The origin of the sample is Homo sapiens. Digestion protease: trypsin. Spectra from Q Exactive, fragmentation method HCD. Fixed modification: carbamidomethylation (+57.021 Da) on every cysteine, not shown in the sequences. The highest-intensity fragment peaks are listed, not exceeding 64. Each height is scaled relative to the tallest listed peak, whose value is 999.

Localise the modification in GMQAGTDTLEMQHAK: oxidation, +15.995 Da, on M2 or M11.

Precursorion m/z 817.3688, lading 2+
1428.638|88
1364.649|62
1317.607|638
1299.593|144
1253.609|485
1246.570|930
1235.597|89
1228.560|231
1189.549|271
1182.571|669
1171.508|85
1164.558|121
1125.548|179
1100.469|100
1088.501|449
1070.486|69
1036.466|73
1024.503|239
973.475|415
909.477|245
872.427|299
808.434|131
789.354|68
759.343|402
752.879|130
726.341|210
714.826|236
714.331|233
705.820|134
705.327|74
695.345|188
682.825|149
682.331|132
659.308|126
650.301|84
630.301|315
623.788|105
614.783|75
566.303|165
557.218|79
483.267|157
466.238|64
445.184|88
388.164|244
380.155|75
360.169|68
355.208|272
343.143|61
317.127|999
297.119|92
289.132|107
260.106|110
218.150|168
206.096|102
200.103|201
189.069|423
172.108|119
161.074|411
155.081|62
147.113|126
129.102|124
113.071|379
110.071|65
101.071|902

site: M11 | peptide: GMQAGTDTLEM(ox)QHAK. Modification at M11 explains b3 at 317.127, y11 at 1246.570 and y12 at 1317.607; modification at M2 does not.

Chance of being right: 0.99
Fragment assignments: b3 (317.13), y11 (1246.57), immonium Q (101.07), y11-CH4SO (1182.57), y12 (1317.61), y12-CH4SO (1253.61), y9 (1088.50), b2 (189.07), y8 (973.48), a2 (161.07), y6 (759.34), y5 (630.30), y7 (872.43), y3 (355.21), y10 (1189.55), y8-CH4SO (909.48), b4 (388.16), y9-CH4SO (1024.50), y13-NH3(2+) (714.83), y13-H2O(2+) (714.33), y11-H2O (1228.56), int QA (200.10), y6-CH4SO (695.35), y10-CH4SO (1125.55), y2 (218.15), y5-CH4SO (566.30), y4 (483.27), y12-H2O (1299.59), y7-CH4SO (808.43), y12(2+) (659.31), y1 (147.11), y1-H2O (129.10), int QA-CO (172.11), int MQ (260.11), a3 (289.13), y11(2+) (623.79), y13-NH3 (1428.64), b5 (445.18), y12-H2O(2+) (650.30), y11-H2O(2+) (614.78), y9-H2O (1070.49), a4 (360.17), immonium H (110.07), y4-NH3 (466.24)